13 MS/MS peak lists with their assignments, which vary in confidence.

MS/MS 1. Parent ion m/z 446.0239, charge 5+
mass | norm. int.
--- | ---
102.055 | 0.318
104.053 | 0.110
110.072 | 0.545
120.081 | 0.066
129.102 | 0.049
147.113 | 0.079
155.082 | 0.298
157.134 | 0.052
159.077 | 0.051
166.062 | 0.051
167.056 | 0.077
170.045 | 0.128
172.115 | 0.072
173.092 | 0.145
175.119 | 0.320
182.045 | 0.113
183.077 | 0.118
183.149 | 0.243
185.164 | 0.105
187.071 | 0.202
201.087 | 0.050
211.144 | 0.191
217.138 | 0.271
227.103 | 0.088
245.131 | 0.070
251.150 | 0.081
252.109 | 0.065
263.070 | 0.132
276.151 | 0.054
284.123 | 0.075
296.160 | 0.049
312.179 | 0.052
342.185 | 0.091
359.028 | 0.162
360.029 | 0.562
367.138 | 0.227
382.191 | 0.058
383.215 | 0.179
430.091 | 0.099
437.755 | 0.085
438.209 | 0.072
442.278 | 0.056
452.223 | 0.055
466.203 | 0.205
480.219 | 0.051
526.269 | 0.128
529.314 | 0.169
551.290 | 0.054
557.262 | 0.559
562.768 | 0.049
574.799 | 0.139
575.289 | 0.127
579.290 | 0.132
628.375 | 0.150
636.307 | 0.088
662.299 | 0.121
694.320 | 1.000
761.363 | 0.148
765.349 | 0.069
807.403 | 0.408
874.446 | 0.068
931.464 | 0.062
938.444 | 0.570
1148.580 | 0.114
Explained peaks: [(175.12, "y1 +R"), (312.18, "y2 +H"), (383.22, "y3 +A"), (557.26, "y4 +C[+71.0371]"), (694.32, "y5 +H"), (807.40, "y6 +I"), (938.44, "y7 +M"), (526.27, "y8++ +L"), (1148.58, "y9 +P"), (574.80, "y9++"), (201.09, "b2 +EA"), (183.08, "b2-H2O"), (296.16, "b3-H2O"), (761.36, "b7-H2O"), (874.45, "b8-H2O"), (931.46, "b9-H2O"), (579.29, "b11-H2O++"), (102.06, "a1"), (173.09, "a2"), (159.08, "internal GE-CO"), (183.15, "internal PL-CO"), (187.07, "internal GE"), (211.14, "internal PL"), (217.14, "internal LM-CO"), (227.10, "internal EP"), (245.13, "internal LM"), (251.15, "internal IH"), (252.11, "internal NH"), (284.12, "internal GEP"), (342.19, "internal PLM"), (367.14, "internal DNH"), (382.19, "internal MIH"), (466.20, "internal DNHV"), (480.22, "internal LDNH"), (104.05, "imm. M"), (110.07, "imm. H")]
Best hit: EALDNHVIGEPLMIHC[+71.0371]AHR - very likely
Protein's organism: Bacillus subtilis; Neutral mass: 2225.083 Da

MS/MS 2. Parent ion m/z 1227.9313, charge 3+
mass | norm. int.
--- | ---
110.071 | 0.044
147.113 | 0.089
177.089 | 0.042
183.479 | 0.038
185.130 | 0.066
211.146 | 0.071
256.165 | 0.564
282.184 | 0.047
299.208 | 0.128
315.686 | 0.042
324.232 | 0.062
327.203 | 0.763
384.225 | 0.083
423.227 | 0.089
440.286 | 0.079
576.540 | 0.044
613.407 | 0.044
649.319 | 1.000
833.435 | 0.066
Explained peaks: [(147.11, "y1 +K"), (423.23, "y3 +FE"), (649.32, "y5 +PE"), (833.44, "y7 +AI"), (256.17, "b3 +AAL"), (327.20, "b4 +A"), (440.29, "b5 +I"), (299.21, "a4"), (185.13, "internal AL"), (211.15, "internal IP"), (110.07, "imm. H")]
Best hit: AALAIGADGVM[Oxidation]AEVHPDPSVALSDSAQQMAIPEFEK - long shot; AALAIGADGVMAEVHPDPSVALSDSAQQM[Oxidation]AIPEFEK - long shot
Neutral mass: 3680.772 Da

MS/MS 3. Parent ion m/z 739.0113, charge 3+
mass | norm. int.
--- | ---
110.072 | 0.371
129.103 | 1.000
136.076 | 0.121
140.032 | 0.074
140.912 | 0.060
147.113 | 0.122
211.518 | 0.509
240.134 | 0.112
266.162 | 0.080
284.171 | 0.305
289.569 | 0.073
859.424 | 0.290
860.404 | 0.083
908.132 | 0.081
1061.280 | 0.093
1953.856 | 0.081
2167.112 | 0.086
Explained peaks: [(147.11, "y1 +K"), (284.17, "y2 +H"), (859.42, "y7"), (129.10, "y1-H2O"), (266.16, "y2-H2O"), (110.07, "imm. H"), (136.08, "imm. Y")]
Best hit: KTFAYDEDEKEPDYTVHK - toss-up
Neutral mass: 2214.012 Da

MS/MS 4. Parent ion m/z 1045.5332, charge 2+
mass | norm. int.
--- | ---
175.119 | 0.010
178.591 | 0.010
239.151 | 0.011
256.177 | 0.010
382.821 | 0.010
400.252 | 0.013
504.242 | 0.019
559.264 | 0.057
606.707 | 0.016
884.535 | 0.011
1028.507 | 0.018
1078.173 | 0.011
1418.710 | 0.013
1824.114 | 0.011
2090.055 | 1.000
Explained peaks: [(175.12, "y1 +R"), (504.24, "y4 +EEA"), (1418.71, "y13"), (256.18, "b2 +VR"), (559.26, "b5 +GMD"), (239.15, "b2-NH3"), (2090.06, "precursor")]
Best hit: VRGMDIVIVTTANTDEEAR - very likely
Monoisotopic mass: 2089.0474 Da; Protein's organism: Bacillus subtilis; Neutral mass: 2089.052 Da

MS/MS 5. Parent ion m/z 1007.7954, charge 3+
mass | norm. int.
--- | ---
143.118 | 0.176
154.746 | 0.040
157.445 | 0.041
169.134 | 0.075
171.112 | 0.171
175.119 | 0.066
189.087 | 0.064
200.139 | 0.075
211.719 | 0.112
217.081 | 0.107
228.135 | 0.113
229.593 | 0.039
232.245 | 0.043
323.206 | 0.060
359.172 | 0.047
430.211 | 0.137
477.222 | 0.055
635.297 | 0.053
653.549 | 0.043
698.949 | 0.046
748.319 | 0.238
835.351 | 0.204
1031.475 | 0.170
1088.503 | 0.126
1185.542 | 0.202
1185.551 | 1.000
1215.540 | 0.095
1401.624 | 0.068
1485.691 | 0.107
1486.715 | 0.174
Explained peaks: [(175.12, "y1 +R"), (477.22, "y4 +GAC[+71.0371]"), (748.32, "y6 +PC[+71.0371]"), (835.35, "y7 +S"), (1031.48, "y9 +PV"), (1088.50, "y10 +G"), (1185.55, "y11 +P"), (1401.62, "y13 +DT"), (171.11, "b2 +AV"), (635.30, "y12-NH3++"), (143.12, "a2"), (189.09, "internal SE-CO"), (217.08, "internal SE")]
Best hit: AVSEGDTEFQMLAVAADTPGPVSPC[+71.0371]GAC[+71.0371]R - very likely
Neutral mass: 3020.364 Da

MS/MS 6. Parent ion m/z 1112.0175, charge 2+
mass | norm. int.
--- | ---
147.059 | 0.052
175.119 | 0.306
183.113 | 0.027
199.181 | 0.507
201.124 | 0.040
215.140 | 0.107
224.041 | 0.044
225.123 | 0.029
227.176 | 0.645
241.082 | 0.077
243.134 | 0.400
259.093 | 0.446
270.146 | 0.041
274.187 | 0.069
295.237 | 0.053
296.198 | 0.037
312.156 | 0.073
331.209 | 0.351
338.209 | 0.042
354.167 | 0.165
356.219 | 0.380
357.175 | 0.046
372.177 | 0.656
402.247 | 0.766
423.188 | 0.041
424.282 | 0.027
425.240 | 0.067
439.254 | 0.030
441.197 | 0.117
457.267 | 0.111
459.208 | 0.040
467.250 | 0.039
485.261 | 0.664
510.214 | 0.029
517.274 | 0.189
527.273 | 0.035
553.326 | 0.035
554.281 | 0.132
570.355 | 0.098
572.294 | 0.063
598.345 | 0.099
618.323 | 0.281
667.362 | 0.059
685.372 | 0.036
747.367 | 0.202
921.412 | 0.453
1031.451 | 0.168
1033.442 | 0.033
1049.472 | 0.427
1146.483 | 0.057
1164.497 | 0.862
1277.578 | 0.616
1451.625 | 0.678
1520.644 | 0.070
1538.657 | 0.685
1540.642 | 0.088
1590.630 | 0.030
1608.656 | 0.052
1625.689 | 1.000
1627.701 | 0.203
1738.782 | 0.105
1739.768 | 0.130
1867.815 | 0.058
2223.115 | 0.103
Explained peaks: [(175.12, "y1 +R"), (274.19, "y2 +V"), (331.21, "y3 +G"), (402.25, "y4 +A"), (517.27, "y5 +D"), (618.32, "y6 +T"), (747.37, "y7 +E"), (921.41, "y8 +C[+71.0371]"), (1049.47, "y9 +Q"), (1164.50, "y10 +D"), (1277.58, "y11 +L"), (1451.63, "y12 +C[+71.0371]"), (1538.66, "y13 +S"), (1625.69, "y14 +S"), (1738.78, "y15 +L"), (1867.82, "y16 +E"), (227.18, "b2 +IL"), (356.22, "b3 +E"), (485.26, "b4 +E"), (598.35, "b5 +L"), (685.37, "b6 +S"), (1031.45, "y9-H2O"), (1146.48, "y10-H2O"), (1520.64, "y13-H2O"), (1608.66, "y14-NH3"), (338.21, "b3-H2O"), (467.25, "b4-H2O"), (667.36, "b6-H2O"), (199.18, "a2"), (457.27, "a4"), (183.11, "internal LS-H2O"), (201.12, "internal LS"), (215.14, "internal LE-CO"), (225.12, "internal LE-H2O"), (241.08, "internal EE-H2O"), (243.13, "internal LE"), (259.09, "internal EE"), (354.17, "internal LEE-H2O"), (357.18, "internal LDQ"), (372.18, "internal LEE"), (459.21, "internal EELS")]
Best hit: ILEELSSC[+71.0371]LDQC[+71.0371]ETDAGVR - very likely
Protein's organism: Bacillus subtilis; Neutral mass: 2222.020 Da

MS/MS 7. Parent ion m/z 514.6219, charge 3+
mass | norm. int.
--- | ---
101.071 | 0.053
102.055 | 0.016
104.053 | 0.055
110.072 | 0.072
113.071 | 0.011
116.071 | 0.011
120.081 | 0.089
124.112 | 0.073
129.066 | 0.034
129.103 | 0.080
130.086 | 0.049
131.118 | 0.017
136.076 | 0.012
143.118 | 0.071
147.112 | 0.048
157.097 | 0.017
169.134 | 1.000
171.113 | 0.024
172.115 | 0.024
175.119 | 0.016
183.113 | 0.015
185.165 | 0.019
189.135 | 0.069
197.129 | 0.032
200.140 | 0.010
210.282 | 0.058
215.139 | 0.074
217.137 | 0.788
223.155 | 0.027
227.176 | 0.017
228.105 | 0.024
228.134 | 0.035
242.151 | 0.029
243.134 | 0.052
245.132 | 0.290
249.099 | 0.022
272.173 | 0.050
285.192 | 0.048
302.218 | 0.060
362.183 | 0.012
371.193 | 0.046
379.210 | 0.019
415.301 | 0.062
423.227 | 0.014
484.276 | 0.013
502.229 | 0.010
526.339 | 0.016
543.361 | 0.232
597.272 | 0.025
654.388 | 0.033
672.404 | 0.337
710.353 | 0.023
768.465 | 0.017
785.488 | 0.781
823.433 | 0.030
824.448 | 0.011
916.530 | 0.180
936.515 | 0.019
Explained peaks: [(147.11, "y1 +K"), (423.23, "y3 +FE"), (597.27, "y4 +C[+71.0371]"), (710.35, "y5 +L"), (823.43, "y6 +L"), (936.52, "y7 +I"), (129.07, "b2 +AG"), (228.13, "b3 +V"), (129.10, "y1-H2O"), (130.09, "y1-NH3"), (101.07, "a2"), (200.14, "a3"), (102.06, "imm. E"), (110.07, "imm. H"), (120.08, "imm. F")]
Best hit: AGVIQHILLC[+71.0371]FEK - very likely
Protein's organism: Bacillus subtilis; Neutral mass: 1540.844 Da

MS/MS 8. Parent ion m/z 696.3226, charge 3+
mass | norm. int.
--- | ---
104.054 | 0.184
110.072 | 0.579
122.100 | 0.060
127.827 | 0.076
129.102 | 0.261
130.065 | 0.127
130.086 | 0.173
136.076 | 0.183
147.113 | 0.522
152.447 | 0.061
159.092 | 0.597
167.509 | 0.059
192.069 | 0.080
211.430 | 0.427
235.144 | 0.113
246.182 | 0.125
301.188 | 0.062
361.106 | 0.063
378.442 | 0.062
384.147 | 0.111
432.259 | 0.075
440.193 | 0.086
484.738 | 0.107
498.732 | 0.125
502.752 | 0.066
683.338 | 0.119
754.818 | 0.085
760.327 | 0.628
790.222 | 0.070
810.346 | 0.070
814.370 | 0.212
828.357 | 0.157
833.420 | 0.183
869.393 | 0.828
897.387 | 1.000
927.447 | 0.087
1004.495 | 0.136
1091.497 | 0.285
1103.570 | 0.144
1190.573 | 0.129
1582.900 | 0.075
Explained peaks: [(147.11, "y1 +K"), (246.18, "y2 +V"), (432.26, "y3 +W"), (833.42, "y7"), (1091.50, "y9 +EE"), (1190.57, "y10 +V"), (760.33, "b6"), (897.39, "b7 +H"), (498.73, "b8++ +V"), (828.36, "b14++"), (129.10, "y1-H2O"), (130.09, "y1-NH3"), (440.19, "b7-H2O++"), (754.82, "b13-H2O++"), (869.39, "a7"), (104.05, "imm. M"), (110.07, "imm. H"), (159.09, "imm. W")]
Best hit: MERDLDHVEEGNTEWVK - very likely
Monoisotopic mass: 2085.9426 Da; Protein's organism: Bacillus subtilis; Neutral mass: 2085.946 Da

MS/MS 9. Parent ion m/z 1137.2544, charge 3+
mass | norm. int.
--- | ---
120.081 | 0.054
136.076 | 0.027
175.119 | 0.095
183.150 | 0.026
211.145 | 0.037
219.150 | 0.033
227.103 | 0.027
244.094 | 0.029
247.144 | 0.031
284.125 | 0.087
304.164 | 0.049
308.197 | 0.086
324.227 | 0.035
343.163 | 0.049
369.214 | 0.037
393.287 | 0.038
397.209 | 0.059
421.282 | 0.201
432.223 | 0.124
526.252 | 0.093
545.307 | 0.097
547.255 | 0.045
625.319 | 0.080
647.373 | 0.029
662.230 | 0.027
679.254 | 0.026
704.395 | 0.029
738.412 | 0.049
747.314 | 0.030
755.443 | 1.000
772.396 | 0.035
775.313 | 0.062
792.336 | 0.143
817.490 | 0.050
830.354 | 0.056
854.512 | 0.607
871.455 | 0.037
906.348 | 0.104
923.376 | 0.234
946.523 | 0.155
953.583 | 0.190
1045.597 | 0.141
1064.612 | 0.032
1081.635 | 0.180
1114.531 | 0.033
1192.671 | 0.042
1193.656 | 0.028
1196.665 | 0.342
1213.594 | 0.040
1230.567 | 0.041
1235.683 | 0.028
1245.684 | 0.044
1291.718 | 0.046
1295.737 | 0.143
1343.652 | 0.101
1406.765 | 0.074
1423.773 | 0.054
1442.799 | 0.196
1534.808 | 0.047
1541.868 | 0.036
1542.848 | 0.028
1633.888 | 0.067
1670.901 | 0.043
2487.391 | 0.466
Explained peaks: [(175.12, "y1 +R"), (304.16, "y2 +E"), (432.22, "y3 +Q"), (545.31, "y4 +L"), (755.44, "y6 +PI"), (854.51, "y7 +V"), (953.58, "y8 +V"), (1081.64, "y9 +Q"), (1196.67, "y10 +D"), (1295.74, "y11 +V"), (1442.80, "y12 +F"), (1541.87, "y13 +V"), (1670.90, "y14 +E"), (2487.39, "y22"), (679.25, "b6"), (792.34, "b7 +I"), (923.38, "b8 +M"), (1230.57, "b11 +PPL"), (1343.65, "b12 +L"), (738.41, "y6-NH3"), (1064.61, "y9-NH3"), (1235.68, "y22-NH3++"), (662.23, "b6-NH3"), (775.31, "b7-NH3"), (906.35, "b8-NH3"), (183.15, "internal PL-CO"), (211.15, "internal PL"), (219.15, "internal VF-CO"), (227.10, "internal PE"), (244.09, "internal DQ"), (247.14, "internal VF"), (284.13, "internal PEG"), (308.20, "internal PPL"), (324.23, "internal PLL"), (343.16, "internal VDQ"), (397.21, "internal LPEG"), (421.28, "internal PPLL"), (526.25, "internal PEGIE"), (625.32, "internal PEGIEV"), (647.37, "internal PPLLPE"), (120.08, "imm. F")]
Best hit: AC[+71.0371]DGFNIMPPLLPEGIEVFVDQVVPILQER - very likely
Protein's organism: Bacillus subtilis; Neutral mass: 3408.741 Da

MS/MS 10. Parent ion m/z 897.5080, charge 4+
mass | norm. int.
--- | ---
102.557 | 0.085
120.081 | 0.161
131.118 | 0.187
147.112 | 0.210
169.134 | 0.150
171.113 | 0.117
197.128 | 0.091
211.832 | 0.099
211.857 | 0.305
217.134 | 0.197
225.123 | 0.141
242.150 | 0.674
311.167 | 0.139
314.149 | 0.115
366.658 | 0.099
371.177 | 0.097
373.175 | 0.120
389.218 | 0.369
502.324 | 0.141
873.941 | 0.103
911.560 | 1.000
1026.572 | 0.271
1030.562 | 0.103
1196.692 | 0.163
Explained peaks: [(147.11, "y1 +K"), (502.32, "y4 +ELL"), (911.56, "y8"), (1026.57, "y9 +D"), (1196.69, "y11 +GL"), (242.15, "b2 +IQ"), (389.22, "b3 +F"), (225.12, "b2-NH3"), (169.13, "internal PV-CO"), (171.11, "internal AV"), (197.13, "internal PV"), (120.08, "imm. F")]
Best hit: IQFISAVLHKPELLILDEPFSGLDPVNVELLK - toss-up
Neutral mass: 3586.003 Da

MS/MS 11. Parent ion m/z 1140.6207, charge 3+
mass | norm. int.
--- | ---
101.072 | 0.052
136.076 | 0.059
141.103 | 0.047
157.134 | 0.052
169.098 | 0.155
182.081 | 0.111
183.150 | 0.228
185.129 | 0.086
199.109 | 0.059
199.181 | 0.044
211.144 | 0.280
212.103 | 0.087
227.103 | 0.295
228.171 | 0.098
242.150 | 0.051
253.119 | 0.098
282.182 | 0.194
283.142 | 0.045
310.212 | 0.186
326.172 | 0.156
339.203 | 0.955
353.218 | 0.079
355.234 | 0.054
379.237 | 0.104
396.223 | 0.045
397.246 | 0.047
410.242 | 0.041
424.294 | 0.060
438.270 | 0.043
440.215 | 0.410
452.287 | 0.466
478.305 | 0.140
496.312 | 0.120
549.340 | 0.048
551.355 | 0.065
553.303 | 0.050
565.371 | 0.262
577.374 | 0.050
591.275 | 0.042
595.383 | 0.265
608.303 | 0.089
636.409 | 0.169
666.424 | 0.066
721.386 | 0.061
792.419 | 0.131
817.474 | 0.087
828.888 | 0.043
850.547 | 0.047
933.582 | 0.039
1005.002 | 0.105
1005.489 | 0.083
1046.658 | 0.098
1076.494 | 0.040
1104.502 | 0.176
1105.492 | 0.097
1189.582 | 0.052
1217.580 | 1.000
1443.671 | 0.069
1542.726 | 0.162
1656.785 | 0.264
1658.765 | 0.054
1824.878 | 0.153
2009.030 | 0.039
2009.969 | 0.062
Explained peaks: no ion series assigned
Best hit: unidentified
Neutral mass: 3418.840 Da

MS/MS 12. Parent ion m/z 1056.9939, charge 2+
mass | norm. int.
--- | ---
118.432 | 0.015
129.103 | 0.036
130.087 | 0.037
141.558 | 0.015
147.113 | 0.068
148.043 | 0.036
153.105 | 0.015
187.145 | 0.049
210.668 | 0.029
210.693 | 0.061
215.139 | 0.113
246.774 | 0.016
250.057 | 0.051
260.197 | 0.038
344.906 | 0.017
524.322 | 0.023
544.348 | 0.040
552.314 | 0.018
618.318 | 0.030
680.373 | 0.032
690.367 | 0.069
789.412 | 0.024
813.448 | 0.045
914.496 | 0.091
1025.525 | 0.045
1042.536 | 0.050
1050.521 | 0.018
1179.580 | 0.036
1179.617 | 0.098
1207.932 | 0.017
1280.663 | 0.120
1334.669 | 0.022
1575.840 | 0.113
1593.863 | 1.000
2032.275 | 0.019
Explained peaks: no ion series assigned
Best hit: unassigned
Neutral mass: 2111.973 Da

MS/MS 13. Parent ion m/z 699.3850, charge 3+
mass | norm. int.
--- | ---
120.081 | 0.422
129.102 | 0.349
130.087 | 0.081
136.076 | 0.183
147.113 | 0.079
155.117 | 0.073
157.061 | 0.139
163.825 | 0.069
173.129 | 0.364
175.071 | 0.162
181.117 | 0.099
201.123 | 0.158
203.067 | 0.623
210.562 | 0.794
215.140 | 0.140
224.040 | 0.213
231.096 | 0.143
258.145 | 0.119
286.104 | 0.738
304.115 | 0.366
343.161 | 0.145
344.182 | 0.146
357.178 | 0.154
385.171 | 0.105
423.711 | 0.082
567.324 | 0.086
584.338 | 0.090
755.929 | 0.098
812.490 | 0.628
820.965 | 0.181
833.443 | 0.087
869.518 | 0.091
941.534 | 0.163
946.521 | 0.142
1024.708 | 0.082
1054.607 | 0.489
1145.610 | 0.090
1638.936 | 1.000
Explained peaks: no ion series assigned
Best hit: none found
Neutral mass: 2095.133 Da

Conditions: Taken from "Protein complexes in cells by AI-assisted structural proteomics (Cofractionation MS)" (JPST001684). Material from Bacillus subtilis subsp. subtilis str. 168 was analysed. The protease used was trypsin. Mass spectrometer used: Q Exactive.